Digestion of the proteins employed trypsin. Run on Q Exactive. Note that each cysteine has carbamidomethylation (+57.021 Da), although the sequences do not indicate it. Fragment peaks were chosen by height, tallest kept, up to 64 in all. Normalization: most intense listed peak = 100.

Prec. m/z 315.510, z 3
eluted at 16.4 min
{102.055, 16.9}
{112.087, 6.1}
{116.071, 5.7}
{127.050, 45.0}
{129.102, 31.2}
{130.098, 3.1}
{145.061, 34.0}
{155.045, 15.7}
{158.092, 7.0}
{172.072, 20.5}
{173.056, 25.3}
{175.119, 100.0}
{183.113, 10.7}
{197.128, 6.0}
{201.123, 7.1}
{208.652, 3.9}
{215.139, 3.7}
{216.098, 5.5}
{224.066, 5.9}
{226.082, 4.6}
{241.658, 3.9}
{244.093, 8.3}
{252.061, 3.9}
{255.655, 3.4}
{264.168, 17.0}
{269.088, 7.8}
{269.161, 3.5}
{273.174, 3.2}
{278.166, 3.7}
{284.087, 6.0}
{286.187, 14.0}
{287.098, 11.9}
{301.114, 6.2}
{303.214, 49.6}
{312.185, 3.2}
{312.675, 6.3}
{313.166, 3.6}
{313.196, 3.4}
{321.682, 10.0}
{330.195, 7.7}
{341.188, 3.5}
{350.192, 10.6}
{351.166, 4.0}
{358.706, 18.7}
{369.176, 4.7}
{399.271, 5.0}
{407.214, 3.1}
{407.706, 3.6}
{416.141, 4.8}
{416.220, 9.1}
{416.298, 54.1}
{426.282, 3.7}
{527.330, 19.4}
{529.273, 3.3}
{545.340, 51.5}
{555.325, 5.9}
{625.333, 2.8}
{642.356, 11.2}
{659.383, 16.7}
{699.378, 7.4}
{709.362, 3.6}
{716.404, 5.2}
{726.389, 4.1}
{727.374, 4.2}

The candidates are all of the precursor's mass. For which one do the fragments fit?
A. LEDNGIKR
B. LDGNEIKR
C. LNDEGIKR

B, that is, LDGNEIKR. Totals of matched b and y ions: 5 for A, 11 for B and 5 for C.

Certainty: 99%
Peak assignments: y1 = 175.12; y2 = 303.21; y3 = 416.30; y3^2+ = 208.65; y4 = 545.34; y4^2+ = 273.17; y5 = 659.38; y5^2+ = 330.20; y6 = 716.40; y6^2+ = 358.71; y7^2+ = 416.22; y1-NH3 = 158.09; y2-NH3 = 286.19; y3-NH3 = 399.27; y4-H2O = 527.33; y4-H2O^2+ = 264.17; y5-NH3 = 642.36; y5-NH3^2+ = 321.68; y6-NH3 = 699.38; y6-NH3^2+ = 350.19; y7-H2O^2+ = 407.21; y7-NH3^2+ = 407.71; a2 = 201.12; DG-CO internal = 145.06; GN internal = 172.07; DG internal = 173.06; NE-CO internal = 216.10; NE-H2O internal = 226.08; NE internal = 244.09; DGN internal = 287.10; GNE internal = 301.11; DGNE internal = 416.14; E immonium = 102.06; R-NH3 immonium = 112.09